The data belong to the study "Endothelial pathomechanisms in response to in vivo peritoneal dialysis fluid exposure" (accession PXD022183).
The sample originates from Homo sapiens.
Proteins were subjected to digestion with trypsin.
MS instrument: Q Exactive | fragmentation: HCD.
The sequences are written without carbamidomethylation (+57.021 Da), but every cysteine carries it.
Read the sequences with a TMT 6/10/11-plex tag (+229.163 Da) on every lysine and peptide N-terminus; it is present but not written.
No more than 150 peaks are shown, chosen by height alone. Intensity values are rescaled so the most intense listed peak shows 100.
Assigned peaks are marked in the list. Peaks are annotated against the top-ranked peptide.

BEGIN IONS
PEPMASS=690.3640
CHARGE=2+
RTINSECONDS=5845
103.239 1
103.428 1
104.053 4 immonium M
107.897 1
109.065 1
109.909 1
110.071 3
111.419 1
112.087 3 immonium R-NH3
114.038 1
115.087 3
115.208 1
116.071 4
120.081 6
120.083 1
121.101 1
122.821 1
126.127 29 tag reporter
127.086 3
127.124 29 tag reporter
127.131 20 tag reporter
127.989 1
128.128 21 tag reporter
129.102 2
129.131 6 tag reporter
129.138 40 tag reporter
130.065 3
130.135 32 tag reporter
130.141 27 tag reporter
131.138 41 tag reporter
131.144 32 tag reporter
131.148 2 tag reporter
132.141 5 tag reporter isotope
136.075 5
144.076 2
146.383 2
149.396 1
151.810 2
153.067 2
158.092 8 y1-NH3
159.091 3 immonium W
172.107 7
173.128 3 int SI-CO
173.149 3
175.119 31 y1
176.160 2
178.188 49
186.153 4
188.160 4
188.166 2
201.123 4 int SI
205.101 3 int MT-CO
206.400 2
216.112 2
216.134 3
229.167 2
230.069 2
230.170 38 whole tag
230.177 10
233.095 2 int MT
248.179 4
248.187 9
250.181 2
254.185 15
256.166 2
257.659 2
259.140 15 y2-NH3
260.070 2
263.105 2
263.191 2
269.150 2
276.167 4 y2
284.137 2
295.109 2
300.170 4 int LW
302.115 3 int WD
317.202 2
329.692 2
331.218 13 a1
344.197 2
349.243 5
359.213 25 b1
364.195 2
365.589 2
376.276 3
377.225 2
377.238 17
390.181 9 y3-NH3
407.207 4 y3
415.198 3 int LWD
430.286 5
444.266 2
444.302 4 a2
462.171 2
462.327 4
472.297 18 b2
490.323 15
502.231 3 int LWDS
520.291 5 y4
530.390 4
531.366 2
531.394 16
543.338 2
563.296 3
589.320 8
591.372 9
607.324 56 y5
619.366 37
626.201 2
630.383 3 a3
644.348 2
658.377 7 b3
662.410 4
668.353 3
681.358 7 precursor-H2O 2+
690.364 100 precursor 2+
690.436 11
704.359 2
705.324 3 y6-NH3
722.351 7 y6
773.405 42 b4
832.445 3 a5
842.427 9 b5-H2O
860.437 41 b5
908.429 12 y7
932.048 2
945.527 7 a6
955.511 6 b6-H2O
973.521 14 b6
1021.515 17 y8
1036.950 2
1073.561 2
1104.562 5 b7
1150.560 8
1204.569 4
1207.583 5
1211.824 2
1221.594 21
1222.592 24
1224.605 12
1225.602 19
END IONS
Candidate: ELWDSIMTR, probability 0.99
Modifications: only the fixed ones
Molecular formula: C58[13C]4H99N14[15N]O18S
Bonds covered: 8 of 8
Measured neutral mass: 1378.713 Da
Residues whose order the peaks leave open: none